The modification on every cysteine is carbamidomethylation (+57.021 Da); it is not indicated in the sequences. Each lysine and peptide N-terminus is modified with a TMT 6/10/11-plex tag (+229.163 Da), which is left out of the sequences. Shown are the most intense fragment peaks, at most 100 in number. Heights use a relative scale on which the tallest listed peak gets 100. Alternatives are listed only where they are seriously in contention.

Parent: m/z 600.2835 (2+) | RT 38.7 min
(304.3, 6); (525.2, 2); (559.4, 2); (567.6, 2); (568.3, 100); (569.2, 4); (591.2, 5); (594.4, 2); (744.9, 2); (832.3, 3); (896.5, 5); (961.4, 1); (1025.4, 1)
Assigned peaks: {"304.3": "y_2", "896.5": "b_6", "1025.4": "b_7", "591.2": "p-H2O^2+"}
Candidates:
1) TSM[Oxidation]AMEER [60%]
2) TSMAM[Oxidation]EER [30%]
The fragments leave the site open.
Protein match: Stress-induced-phosphoprotein 1 (PAPYR_2912, A0ABQ8UND4); Species: Paratrimastix pyriformis; Observed mass: 1198.552 Da

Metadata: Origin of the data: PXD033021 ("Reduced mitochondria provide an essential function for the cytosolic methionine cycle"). Taxon: Paratrimastix pyriformis. Sample details: material: cells; tmt channels: differential centrifugation subcellular fractions (LOPIT). The protease here was trypsin. Instrument and fragmentation method: Orbitrap Fusion, CID. Fragment m/z values are accurate only to about 0.5.